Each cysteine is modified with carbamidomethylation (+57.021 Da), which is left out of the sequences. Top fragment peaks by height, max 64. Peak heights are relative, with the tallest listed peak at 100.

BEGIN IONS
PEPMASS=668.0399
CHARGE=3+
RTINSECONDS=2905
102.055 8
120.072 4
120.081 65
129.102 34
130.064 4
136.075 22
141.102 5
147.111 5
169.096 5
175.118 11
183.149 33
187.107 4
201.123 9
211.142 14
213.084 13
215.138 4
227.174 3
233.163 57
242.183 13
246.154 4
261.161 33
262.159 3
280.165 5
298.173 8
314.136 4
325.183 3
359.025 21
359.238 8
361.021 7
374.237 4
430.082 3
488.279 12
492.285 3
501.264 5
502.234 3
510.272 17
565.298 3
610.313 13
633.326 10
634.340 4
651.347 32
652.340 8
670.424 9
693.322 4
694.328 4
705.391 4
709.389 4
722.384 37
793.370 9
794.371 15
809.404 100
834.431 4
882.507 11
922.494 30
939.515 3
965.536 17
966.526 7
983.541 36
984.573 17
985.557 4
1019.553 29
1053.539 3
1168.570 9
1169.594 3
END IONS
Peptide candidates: {"FIIKPAPDTPLSAYELAR": "99%"}
Explained intensity: 76% | Backbone bonds with an ion: 13 of 17 | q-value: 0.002 | From protein: Succinate-semialdehyde dehydrogenase [NADP(+)] (gabD, P94428) | Taxon: Bacillus subtilis | Neutral mass: 2001.098 Da | Cleavage: one end was not made by the enzyme
Fragment annotation:
Imm-E: 102.055
Imm-F: 120.081
Imm-Y: 136.075
internal-PA-28: 141.102
internal-PA: 169.096
y1: 175.118
internal-PL-28: 183.149
internal-LS: 201.123
internal-PL: 211.142
internal-PD: 213.084
internal-II: 227.174
a2: 233.163
internal-IK: 242.183
y2: 246.154
b2: 261.161
internal-PLS-18: 280.165
internal-PLS: 298.173
y3: 359.238
b3: 374.237
y4: 488.279
b9^2: 492.285
y9-18^2: 501.264
y9^2: 510.272
y5-18: 633.326
y5: 651.347
b6: 670.424
y6: 722.384
y7: 809.404
b8: 882.507
y8: 922.494
b9-18: 965.536
b9-17: 966.526
b9: 983.541
y9: 1019.553

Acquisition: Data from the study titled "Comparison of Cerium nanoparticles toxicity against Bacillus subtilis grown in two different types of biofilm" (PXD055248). The sample under study is from Bacillus subtilis. Proteins were proteolysed with trypsin. Measurements were performed with Q Exactive as the instrument.